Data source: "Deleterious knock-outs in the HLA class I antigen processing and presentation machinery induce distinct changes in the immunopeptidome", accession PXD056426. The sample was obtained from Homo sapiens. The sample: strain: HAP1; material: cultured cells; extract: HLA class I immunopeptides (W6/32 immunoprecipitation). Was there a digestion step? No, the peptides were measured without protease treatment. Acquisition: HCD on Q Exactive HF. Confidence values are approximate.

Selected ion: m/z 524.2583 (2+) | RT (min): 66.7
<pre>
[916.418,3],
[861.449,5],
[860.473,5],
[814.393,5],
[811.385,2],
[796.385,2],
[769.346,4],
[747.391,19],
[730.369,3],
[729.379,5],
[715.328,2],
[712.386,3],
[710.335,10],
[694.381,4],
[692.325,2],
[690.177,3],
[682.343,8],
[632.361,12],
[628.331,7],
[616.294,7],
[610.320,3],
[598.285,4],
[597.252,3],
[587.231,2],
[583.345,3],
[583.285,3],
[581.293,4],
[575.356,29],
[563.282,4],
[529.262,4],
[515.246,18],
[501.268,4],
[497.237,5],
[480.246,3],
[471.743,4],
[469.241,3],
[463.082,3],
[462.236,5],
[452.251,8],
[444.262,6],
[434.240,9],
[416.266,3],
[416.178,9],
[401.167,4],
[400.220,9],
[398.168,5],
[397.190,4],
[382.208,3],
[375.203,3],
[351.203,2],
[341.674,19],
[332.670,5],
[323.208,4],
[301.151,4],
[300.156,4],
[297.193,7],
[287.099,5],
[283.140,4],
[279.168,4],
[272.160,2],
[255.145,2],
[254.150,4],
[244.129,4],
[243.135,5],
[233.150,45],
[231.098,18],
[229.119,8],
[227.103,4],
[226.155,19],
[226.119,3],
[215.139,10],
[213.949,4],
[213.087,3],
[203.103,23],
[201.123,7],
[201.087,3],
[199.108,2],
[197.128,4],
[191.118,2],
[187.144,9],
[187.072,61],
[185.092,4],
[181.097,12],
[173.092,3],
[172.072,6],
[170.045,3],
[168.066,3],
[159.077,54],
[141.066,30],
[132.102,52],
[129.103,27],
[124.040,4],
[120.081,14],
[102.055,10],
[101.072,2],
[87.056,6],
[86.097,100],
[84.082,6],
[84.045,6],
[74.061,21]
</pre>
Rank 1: GENGDPKAFL
Reliability: highly likely, 90%
Elemental formula: C46H70N12O16; Precursor mass error: -1.2 ppm; Matched intensity: 40%; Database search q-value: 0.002; From protein: RWD domain-containing protein 4 (RWDD4, Q6NW29); Position in protein: 37-46; Taxon: Homo sapiens; Precursor neutral mass: 1046.502 Da
Peak identities: 132.102 y1, 279.168 y2, 575.356 y5, 861.449 y8, 187.072 b2, 769.346 b8, 916.418 b9, 159.077 a2, 287.099 internal NGD, 297.193 internal PKA, 444.262 internal PKAF, 84.045 E-18 immonium, 84.082 K-17 immonium, 86.097 L/I immonium, 87.056 N immonium, 102.055 E immonium, 120.081 F immonium